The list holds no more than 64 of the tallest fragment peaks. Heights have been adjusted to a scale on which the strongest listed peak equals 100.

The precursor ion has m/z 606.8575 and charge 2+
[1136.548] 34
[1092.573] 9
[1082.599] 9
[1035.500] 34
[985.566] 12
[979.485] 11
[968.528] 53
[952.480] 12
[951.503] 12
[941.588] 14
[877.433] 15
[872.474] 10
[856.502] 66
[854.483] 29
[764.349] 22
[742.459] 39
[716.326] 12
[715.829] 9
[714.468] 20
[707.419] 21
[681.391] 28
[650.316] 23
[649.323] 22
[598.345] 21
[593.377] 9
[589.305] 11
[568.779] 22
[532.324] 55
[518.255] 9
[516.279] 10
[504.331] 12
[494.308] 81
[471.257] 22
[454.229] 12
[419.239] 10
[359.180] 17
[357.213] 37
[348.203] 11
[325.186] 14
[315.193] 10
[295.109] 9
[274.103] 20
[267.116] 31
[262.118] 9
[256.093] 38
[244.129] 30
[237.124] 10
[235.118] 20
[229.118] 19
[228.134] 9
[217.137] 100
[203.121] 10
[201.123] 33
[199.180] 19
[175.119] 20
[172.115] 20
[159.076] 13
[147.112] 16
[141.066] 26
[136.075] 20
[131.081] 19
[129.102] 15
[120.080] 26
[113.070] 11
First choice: RYVLPLNID(-18.01)K - 80%
Neutral mass: 1211.700 Da
Fragment matches:
mz,ion
129.10,y1-H2O
136.08,Y immonium
147.11,y1
244.13,y2
315.19,b5^2+
325.19,int(PLN)
357.21,y3
419.24,b3
454.23,y4-NH3
471.26,y4
504.33,a4
532.32,b4
598.35,precursor-NH3^2+
681.39,y6
714.47,a6
742.46,b6
856.50,b7

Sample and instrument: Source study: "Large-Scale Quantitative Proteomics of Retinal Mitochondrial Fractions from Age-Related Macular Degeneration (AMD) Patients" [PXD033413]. Sample source (organism): Homo sapiens. Sample details: material: retinal pigment epithelium, organelle-enriched fraction; clinical group: early AMD (Minnesota Grading System stage 2). Protease for the digest: trypsin. Note that the instrument was Orbitrap Fusion Lumos.